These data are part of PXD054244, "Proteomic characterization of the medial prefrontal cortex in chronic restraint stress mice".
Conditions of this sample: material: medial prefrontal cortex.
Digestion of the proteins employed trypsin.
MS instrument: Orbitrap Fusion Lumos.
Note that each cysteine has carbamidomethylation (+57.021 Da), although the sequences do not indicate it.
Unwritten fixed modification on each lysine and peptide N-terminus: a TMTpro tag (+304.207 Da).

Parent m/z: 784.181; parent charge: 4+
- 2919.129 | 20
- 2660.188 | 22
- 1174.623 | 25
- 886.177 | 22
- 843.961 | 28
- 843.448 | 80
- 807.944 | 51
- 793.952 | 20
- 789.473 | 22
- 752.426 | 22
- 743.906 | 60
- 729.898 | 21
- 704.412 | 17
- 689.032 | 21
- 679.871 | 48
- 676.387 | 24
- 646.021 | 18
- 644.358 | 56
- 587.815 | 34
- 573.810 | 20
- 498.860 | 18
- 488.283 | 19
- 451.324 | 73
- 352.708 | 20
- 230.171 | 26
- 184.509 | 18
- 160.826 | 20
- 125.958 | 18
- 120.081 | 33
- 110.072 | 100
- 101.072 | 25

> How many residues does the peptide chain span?
21 residues in total.

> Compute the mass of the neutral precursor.
The neutral mass is 3132.695 Da, from (m/z − 1.00728) × 4.

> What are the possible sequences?
RQDNVQELAQQAIHEFQETLK (confident, 99%)

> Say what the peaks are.
101.072 is immonium Q, 110.072 is immonium H, 120.081 is immonium F, 352.708 is b3++, 451.324 is y1, 587.815 is b7++, 644.358 is b8++, 646.021 is b14+++, 679.871 is b9++, 689.032 is b15+++, 704.412 is b3, 743.906 is b10++, 807.944 is b11++, 843.448 is b12++, 1174.623 is b7

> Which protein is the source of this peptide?
Antiviral innate immune response effector IFIT1 (Ifit1, Q64282), residues 303 to 323.

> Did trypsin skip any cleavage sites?
1 found, after R1.